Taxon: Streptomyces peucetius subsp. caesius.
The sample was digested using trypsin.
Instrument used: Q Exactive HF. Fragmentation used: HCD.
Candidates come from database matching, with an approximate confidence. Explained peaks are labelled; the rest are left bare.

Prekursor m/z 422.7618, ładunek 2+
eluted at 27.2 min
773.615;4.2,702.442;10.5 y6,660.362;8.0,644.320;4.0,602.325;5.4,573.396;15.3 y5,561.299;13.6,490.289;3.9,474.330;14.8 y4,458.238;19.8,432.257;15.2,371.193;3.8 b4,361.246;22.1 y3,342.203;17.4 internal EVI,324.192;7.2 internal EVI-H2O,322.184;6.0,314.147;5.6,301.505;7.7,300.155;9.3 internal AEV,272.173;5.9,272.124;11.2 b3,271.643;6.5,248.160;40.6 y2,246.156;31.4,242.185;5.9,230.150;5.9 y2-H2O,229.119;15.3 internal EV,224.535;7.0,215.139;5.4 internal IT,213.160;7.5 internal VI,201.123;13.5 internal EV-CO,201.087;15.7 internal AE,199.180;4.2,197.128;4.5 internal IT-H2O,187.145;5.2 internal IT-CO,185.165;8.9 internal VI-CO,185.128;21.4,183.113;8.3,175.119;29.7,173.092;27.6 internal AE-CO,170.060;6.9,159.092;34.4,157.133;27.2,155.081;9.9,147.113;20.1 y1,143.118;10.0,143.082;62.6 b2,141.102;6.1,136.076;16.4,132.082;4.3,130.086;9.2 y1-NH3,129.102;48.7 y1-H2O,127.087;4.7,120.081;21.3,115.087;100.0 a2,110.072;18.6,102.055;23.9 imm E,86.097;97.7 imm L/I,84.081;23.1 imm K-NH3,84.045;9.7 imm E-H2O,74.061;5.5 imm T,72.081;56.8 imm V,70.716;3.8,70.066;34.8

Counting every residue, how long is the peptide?
Peptide length = 8 residues.

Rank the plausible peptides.
AAEVIITK
Reliability: almost certain, 99%

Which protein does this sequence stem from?
Phosphate-specific transport system accessory protein PhoU (phoU, A0ABY6IB56), residues 135 to 142.

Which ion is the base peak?
Ion a2 is the peak at m/z 115.087: the first 2 residues (AA), charge 1+, minus CO.

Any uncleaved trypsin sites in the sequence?
The peptide contains none.